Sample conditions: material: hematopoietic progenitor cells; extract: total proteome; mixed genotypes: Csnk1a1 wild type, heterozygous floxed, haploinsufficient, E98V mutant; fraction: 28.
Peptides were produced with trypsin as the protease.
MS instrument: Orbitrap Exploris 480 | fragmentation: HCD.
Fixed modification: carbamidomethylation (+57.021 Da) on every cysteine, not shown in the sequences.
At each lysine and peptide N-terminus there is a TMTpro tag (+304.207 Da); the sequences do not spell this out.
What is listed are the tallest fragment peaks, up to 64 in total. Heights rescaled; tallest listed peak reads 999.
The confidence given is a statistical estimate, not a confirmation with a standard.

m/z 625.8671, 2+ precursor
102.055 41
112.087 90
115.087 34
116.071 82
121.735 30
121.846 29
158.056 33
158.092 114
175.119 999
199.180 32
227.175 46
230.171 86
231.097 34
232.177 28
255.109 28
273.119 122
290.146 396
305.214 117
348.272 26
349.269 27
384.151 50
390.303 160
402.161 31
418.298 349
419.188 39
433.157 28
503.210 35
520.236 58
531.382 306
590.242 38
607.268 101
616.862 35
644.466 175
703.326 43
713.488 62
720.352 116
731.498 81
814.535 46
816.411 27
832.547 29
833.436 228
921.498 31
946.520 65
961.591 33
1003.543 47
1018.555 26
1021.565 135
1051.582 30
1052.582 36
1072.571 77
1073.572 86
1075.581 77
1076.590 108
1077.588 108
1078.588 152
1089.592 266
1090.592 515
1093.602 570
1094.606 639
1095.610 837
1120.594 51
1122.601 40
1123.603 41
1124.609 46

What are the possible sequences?
IILSTEDR (99%)

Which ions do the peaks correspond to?
102.055 -> immonium E, 112.087 -> immonium R-NH3, 158.092 -> y1-NH3, 175.119 -> y1, 199.180 -> internal IL-CO, 227.175 -> internal IL, 231.097 -> internal TE, 273.119 -> y2-NH3, 290.146 -> y2, 305.214 -> intact tag, 390.303 -> a1, 402.161 -> y3-NH3, 418.298 -> b1, 419.188 -> y3, 433.157 -> internal STED, 503.210 -> y4-NH3, 520.236 -> y4, 531.382 -> b2, 590.242 -> y5-NH3, 607.268 -> y5, 616.862 -> precursor-H2O 2+, 644.466 -> b3, 703.326 -> y6-NH3, 713.488 -> b4-H2O, 720.352 -> y6, 731.498 -> b4, 814.535 -> b5-H2O, 816.411 -> y7-NH3, 832.547 -> b5, 833.436 -> y7, 961.591 -> b6

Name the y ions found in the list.
y1, y2, y3, y4, y5, y6 and y7.

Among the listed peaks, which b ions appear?
b1, b2, b3, b4, b5 and b6.

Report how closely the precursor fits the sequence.
That is an error of -0.5 ppm, since the calculated m/z is 625.8674.